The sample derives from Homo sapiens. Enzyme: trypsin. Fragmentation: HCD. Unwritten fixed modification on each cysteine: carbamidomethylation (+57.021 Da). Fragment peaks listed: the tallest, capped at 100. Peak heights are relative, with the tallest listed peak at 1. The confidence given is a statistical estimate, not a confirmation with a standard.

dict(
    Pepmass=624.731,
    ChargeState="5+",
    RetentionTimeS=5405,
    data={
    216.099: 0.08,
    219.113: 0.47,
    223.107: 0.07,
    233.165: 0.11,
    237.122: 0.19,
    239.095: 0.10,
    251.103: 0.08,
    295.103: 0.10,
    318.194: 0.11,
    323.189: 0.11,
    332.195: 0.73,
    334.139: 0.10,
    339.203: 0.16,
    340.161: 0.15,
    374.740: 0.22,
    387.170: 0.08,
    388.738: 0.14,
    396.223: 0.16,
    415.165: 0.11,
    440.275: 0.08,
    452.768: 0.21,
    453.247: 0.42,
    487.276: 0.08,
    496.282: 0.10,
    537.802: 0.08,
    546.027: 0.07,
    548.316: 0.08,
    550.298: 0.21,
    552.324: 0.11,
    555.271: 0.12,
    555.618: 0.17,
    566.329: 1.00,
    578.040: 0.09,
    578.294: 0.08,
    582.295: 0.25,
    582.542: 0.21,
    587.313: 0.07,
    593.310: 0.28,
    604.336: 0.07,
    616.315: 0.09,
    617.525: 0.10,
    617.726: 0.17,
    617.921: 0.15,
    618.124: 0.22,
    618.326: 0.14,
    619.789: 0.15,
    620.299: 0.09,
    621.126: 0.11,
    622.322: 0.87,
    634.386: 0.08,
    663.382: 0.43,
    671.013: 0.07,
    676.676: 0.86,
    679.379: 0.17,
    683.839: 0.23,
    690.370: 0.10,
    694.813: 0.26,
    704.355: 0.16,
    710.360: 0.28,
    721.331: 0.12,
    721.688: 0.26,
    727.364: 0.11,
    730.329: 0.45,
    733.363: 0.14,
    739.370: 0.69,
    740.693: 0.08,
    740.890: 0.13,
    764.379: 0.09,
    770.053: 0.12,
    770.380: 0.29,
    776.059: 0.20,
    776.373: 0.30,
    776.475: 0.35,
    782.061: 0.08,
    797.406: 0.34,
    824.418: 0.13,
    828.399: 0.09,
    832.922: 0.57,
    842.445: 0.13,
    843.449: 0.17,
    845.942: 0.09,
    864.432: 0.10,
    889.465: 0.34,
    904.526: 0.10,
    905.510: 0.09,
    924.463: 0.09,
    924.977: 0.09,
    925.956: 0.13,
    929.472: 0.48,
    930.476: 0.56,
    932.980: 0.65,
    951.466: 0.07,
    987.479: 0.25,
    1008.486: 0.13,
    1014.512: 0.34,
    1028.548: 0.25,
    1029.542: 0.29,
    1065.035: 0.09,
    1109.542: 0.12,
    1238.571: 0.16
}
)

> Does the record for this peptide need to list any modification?
Modifications to report: none.

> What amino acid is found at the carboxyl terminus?
R, that is, arginine.

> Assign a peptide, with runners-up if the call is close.
TTHLLPIQSTYSLANIKETGSSSSYHKR, probability 99%

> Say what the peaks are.
m/z 440.275: y3
m/z 690.370: y5
m/z 864.432: y7
m/z 951.466: y8
m/z 1008.486: y9
m/z 1109.542: y10
m/z 555.271: y10++
m/z 1238.571: y11
m/z 619.789: y11++
m/z 683.839: y12++
m/z 797.406: y14++
m/z 832.922: y15++
m/z 555.618: y15+++
m/z 889.465: y16++
m/z 593.310: y16+++
m/z 932.980: y17++
m/z 622.322: y17+++
m/z 1014.512: y18++
m/z 676.676: y18+++
m/z 1065.035: y19++
m/z 710.360: y19+++
m/z 739.370: y20+++
m/z 782.061: y21+++
m/z 340.161: b3
m/z 453.247: b4
m/z 566.329: b5
m/z 663.382: b6
m/z 332.195: b6++
m/z 776.475: b7
m/z 388.738: b7++
m/z 904.526: b8
m/z 452.768: b8++
m/z 496.282: b9++
m/z 924.463: y17-NH3++
m/z 548.316: b5-H2O
m/z 323.189: b6-H2O++
m/z 487.276: b9-H2O++
m/z 537.802: b10-H2O++
m/z 621.126: precursor-H2O^5
m/z 216.099: int. QS
m/z 223.107: int. YS-CO
m/z 251.103: int. YS
m/z 339.203: int. PIQ

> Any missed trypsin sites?
2, namely after K17 and K27.

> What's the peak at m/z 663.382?
The peak at m/z 663.382 is assigned to b6, which represents the first 6 residues (TTHLLP), charge 1+.

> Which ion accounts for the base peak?
You are looking at b5 at m/z 566.329, which corresponds to the first 5 residues (TTHLL), charge 1+.

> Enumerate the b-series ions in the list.
b3, b4, b5, b6, b7, b8 and b9.